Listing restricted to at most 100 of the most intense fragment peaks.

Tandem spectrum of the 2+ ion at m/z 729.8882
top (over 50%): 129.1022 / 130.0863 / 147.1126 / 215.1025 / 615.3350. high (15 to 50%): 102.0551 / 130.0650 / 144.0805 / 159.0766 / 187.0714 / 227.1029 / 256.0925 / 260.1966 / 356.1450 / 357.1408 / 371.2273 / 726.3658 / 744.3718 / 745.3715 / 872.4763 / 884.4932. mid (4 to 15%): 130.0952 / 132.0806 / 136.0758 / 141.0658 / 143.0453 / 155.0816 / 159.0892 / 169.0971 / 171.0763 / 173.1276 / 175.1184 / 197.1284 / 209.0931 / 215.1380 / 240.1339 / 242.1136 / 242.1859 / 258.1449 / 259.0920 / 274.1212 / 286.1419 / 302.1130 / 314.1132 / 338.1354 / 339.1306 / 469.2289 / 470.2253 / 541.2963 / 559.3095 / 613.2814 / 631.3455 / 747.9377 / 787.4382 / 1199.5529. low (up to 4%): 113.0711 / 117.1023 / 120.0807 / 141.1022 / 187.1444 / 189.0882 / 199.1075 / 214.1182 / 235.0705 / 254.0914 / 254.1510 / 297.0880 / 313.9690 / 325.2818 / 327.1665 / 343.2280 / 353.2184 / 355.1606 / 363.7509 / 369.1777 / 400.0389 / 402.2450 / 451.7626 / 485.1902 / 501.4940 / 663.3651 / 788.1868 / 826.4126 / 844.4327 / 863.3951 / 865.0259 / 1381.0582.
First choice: VN[+0.9840]ASTLKEPEEIK (firm)
Mass error: +0.3 ppm | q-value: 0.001 | Observed mass: 1457.762 Da | Order not shown by the fragments: V1-N2, S4-L6, P9-E11
What each peak is: immonium E = 102.0551 | y(1)-H2O = 129.1022 | y(1)-NH3 = 130.0863 | y(1) = 147.1126 | b(2) = 215.1025 | y(2)-H2O = 242.1859 | a(3) = 258.1449 | y(2) = 260.1966 | b(3) = 286.1419 | b(4)-H2O = 355.1606 | b(4)-NH3 = 356.1450 | y(3)-H2O = 371.2273 | int. PEEI = 469.2289 | int. EPEE = 485.1902 | y(5) = 615.3350 | y(6)-H2O = 726.3658 | y(6) = 744.3718 | b(8) = 844.4327 | y(7) = 872.4763

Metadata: Cleaved with trypsin. The peptide ions were fragmented by HCD.